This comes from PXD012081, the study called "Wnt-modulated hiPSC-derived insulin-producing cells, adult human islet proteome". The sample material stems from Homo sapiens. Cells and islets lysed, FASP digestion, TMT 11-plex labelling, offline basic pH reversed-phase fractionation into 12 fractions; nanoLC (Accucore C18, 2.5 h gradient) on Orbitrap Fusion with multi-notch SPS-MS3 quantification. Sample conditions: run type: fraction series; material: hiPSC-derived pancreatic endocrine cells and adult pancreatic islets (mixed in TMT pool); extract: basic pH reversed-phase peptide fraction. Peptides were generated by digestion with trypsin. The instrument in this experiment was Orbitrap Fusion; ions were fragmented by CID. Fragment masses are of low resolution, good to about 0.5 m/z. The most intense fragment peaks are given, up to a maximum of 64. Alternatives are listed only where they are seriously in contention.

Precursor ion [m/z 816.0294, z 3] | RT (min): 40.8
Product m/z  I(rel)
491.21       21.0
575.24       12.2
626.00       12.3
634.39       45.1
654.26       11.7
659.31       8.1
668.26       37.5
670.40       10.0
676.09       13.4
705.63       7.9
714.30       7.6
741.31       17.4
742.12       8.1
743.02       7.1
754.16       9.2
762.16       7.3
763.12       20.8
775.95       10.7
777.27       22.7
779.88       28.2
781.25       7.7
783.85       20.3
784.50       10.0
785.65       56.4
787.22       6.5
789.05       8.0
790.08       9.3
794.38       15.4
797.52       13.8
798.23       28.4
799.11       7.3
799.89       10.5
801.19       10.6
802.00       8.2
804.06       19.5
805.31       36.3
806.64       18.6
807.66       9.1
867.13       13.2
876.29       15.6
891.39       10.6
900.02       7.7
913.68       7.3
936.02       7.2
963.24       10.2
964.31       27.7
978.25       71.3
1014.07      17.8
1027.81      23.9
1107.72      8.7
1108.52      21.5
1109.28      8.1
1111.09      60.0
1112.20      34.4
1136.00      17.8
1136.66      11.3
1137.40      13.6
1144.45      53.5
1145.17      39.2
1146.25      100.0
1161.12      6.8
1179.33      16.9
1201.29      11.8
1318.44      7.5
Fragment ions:
| m/z | ion |
|---|---|
| 491.21 | y4 |
| 575.24 | b3 |
| 634.39 | y10++ |
| 668.26 | b10++ |
| 676.09 | b4 |
| 762.16 | y6-H2O |
| 763.12 | y6-NH3 |
| 781.25 | b12-H2O++ |
| 785.65 | y13++ |
| 787.22 | b5-H2O |
| 790.08 | b12++ |
| 805.31 | b5 |
| 867.13 | y7 |
| 876.29 | b6 |
| 913.68 | b14++ |
| 936.02 | y16++ |
| 963.24 | b7 |
| 978.25 | b15++ |
| 1014.07 | y8 |
| 1027.81 | b16++ |
| 1107.72 | b17++ |
| 1111.09 | y9 |
| 1112.20 | y9 iso1 |
| 1136.66 | b18++ |
| 1179.33 | b9 |
| 1318.44 | b10-NH3 |
Best hit: [TMT6plex]-GC[Carbamidomethyl]QTEASSERPFSC[Carbamidomethyl]EVC[Carbamidomethyl]GR, probability 0.99
Elemental formula: C94[13C]4H157N30[15N]O36S3
Theoretical neutral mass: 2445.0674 Da
Precursor error: -0.4 ppm
Backbone bonds with an ion: 14 of 18
Protein: Zinc finger protein 646 (ZNF646, O15015)
Location: 1192-1210
Protein's organism: Homo sapiens
Precursor neutral mass: 2445.066 Da
Order taken from the database: G1-Q3, S8-E9, S13-C14